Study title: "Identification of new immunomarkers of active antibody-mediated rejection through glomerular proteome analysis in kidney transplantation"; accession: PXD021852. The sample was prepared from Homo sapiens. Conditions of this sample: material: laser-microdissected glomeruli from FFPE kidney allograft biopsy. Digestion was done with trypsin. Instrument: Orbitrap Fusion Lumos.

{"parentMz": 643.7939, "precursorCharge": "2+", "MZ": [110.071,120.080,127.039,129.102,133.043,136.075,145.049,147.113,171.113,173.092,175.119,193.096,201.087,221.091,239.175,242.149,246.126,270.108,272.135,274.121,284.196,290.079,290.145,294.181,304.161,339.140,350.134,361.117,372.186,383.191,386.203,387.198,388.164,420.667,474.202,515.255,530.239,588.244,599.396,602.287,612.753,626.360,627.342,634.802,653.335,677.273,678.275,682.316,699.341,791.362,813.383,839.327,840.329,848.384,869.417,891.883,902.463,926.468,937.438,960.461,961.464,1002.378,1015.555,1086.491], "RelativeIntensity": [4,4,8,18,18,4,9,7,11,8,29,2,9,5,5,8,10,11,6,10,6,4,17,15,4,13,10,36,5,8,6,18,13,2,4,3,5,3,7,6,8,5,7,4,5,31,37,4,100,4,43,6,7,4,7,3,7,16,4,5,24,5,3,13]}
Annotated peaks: y(6) (699.341) | y(7) (813.383) | b(3) (361.117) | y(1) (175.119) | imm C(cam) (133.043) | y(3) (387.198) | y(2) (290.145) | y(8) (926.468) | y(9) (1086.491) | int C[Carbamidomethyl]LN (388.164) | int C[Carbamidomethyl]L (274.121) | int C[Carbamidomethyl]L-CO (246.126) | b(2) (201.087) | a(2) (173.092) | y(2)-H2O (272.135) | y(5) (602.287) | b(4) (474.202) | y(6)-NH3 (682.316) | int EC[Carbamidomethyl] (290.079) | b(5) (588.244) | y(4) (515.255)
Interpretation: AEC[Carbamidomethyl]LNPSQPS[Formyl]R - 0.90
Modified residues: carbamidomethylation on C3 and formylation on S10
Calculated monoisotopic mass: 1285.5721 Da
Error: +0.9 ppm
Intensity explained: 51%
Source protein: Nidogen-1 (NID1, P14543)
Organism: Homo sapiens
Measured neutral mass: 1285.573 Da